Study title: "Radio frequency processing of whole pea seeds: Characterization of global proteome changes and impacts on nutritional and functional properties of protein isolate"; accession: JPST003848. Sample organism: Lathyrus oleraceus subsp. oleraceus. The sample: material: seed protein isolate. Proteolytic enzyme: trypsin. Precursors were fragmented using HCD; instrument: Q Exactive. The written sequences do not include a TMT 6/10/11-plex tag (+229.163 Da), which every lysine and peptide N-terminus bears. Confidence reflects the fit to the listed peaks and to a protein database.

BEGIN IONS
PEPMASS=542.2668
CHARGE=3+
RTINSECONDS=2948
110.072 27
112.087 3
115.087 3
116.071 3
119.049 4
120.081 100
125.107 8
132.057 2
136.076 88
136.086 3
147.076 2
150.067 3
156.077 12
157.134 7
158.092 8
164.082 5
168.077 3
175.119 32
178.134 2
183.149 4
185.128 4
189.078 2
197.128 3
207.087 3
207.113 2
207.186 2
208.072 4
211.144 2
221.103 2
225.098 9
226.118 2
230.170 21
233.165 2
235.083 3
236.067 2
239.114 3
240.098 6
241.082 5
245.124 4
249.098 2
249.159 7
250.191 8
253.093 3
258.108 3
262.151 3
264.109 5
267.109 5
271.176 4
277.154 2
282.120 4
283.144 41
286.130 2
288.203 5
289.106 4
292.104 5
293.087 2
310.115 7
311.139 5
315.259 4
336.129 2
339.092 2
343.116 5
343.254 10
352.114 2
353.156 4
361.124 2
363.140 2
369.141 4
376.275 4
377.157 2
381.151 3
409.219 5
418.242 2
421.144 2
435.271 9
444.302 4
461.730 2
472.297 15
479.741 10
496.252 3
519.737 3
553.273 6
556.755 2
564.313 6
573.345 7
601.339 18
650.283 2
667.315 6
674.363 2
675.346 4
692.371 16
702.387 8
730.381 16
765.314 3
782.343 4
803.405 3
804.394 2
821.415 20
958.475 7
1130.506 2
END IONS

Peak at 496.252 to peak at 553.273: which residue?
Measured gap 57.021 versus residue mass 57.021: a match to glycine (G).

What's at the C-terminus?
Arginine [R].

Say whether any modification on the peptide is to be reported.
None.

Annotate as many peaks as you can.
175.119: y1 +R; 262.151: y2 +S; 409.219: y3 +F; 496.252: y4 +S; 553.273: y5 +G; 667.315: y6 +N; 782.343: y7 +D; 343.254: b1 +L; 472.297: b2 +E; 601.339: b3 +E; 730.381: b4 +E; 158.092: y1-NH3; 245.124: y2-NH3; 650.283: y6-NH3; 765.314: y7-NH3; 315.259: a1; 444.302: a2; 573.345: a3; 702.387: a4; 112.087: imm R-NH3; 120.081: imm F; 230.170: whole tag

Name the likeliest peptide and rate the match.
1. LEEEIDNGSFSR	0.90

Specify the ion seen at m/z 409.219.
m/z 409.219 = y3; the last 3 residues (FSR), charge 1+.

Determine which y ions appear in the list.
y1, y2, y3, y4, y5, y6 and y7.

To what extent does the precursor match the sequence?
Theory gives m/z 542.2720; the error is then -9.7 ppm.